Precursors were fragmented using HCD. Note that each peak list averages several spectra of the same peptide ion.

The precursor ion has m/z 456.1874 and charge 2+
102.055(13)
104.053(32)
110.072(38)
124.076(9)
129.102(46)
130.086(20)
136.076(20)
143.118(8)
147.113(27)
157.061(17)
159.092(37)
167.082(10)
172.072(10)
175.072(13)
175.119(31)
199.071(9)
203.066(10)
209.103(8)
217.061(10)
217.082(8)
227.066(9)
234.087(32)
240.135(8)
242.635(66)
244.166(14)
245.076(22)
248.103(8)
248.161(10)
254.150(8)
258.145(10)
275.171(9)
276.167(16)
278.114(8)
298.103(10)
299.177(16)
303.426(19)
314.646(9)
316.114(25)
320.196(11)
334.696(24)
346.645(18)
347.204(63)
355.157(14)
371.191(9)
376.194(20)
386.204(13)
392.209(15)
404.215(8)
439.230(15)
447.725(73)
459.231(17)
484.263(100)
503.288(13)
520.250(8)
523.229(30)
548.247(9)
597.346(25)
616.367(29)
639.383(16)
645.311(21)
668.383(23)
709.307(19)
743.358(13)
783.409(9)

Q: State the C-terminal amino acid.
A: Arginine, R.

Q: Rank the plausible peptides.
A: SDWM(ox)NSR
Estimated confidence: confident
Alternatives: n/a

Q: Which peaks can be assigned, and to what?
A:
Imm-M	104.053
Imm-W	159.092
a2	175.072
y1	175.119
b2	203.066
y5-NH3 2+	346.645
y5 2+	355.157
y3	376.194
y4-CH4SO	459.231
y4	523.229
y5-CH4SO	645.311
y5	709.307

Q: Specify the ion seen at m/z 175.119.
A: m/z 175.119 corresponds to y1, i.e. the last residue (R), charge 1+.

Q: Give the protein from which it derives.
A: Hydroxamate siderophore receptor FhuE (fhuE, P16869), residues 543 to 549.